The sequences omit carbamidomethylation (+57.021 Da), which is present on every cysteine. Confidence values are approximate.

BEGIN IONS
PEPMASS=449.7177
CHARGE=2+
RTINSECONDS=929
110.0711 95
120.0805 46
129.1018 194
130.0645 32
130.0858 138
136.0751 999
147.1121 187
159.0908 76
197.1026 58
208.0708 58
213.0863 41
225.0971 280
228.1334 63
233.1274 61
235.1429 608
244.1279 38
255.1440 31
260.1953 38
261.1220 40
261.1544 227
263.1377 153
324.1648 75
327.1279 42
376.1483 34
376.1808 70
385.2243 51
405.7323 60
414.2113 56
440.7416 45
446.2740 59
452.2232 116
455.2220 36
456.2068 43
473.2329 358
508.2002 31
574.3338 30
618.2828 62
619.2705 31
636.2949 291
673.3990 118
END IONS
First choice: YVYPDNK, 99%
Mods: none
Intensity explained: 72%
Backbone bonds with an ion: 5 of 6
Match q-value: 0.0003
Neutral mass: 897.421 Da
Residues whose order the peaks leave open: Y1-V2
Annotation:
129.1018  y1-H2O
130.0858  y1-NH3
136.0751  immonium Y
147.1121  y1
213.0863  internal-PD
233.1274  internal-YP-CO
235.1429  a2
244.1279  y2-NH3
261.1220  internal-YP
261.1544  y2
263.1377  b2
327.1279  internal-PDN
376.1483  internal-YPD
376.1808  y3
455.2220  y4-H2O
456.2068  y4-NH3
473.2329  y4
618.2828  y5-H2O
619.2705  y5-NH3
636.2949  y5

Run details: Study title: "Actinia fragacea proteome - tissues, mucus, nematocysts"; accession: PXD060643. The analysed material came from Actinia fragacea. Conditions of this sample: extract: SDT buffer protein extract, trypsin digest. Digestion of the proteins employed trypsin. Fragment spectra were generated by HCD and measured on Q Exactive HF.